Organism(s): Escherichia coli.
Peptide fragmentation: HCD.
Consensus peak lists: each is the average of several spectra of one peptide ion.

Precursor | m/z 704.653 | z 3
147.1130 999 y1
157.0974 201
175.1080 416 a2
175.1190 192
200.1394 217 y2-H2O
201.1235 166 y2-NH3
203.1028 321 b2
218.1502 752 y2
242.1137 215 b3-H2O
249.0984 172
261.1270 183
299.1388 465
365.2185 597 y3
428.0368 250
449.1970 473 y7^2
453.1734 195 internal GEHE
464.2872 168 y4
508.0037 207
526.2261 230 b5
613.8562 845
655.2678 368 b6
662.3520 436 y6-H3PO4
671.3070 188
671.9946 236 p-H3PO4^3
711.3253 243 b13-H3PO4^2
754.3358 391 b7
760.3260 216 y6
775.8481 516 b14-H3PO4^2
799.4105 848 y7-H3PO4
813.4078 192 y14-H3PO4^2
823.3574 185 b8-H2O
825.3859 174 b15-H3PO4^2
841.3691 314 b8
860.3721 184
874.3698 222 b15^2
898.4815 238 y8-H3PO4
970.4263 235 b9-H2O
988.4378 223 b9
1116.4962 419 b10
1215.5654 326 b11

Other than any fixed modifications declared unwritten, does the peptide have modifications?
Yes, record phosphorylation on S13.

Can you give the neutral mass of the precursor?
2110.937 Da = 3 × (m/z − 1.00728).

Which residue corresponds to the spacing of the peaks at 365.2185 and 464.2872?
gap=99.0687; residue=valine (V); residue mass=99.0684

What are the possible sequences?
TTGEHEVSFQVHS[+79.9663]EVFAK, probability 99%

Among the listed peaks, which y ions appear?
y1, y2, y3, y4, y6 and y7.

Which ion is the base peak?
m/z 147.1130 is assigned as y1, that is, the last residue (K), charge 1+.

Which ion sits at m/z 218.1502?
m/z 218.1502 is assigned as y2, that is, the last 2 residues (AK), charge 1+.